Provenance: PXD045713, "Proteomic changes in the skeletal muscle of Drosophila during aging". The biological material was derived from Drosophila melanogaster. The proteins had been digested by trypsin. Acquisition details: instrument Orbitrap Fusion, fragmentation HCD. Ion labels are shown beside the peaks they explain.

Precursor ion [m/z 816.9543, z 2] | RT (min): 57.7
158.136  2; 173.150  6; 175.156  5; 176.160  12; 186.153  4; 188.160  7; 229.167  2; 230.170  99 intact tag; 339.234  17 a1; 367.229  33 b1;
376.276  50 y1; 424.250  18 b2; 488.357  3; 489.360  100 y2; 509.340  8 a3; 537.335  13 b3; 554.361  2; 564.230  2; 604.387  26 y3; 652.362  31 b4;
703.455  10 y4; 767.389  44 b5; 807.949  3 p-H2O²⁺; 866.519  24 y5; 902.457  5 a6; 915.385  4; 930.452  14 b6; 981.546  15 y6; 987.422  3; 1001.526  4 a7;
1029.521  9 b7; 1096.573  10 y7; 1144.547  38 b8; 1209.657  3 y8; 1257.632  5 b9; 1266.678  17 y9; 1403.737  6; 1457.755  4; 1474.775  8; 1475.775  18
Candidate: (+229.16)-HGIDDYVDIK(+229.16)
Match probability: 99%
Modified residues: a TMT 6/10/11-plex tag on the N-terminus and a TMT 6/10/11-plex tag on K10
Share of listed intensity explained: 87%
Bond coverage: 9 of 9
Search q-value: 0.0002
Protein match: Succinate-semialdehyde dehydrogenase (Ssadh, Q9VBP6)
Organism: Drosophila melanogaster
Neutral mass: 1631.894 Da
Order not fixed by the main ion series: none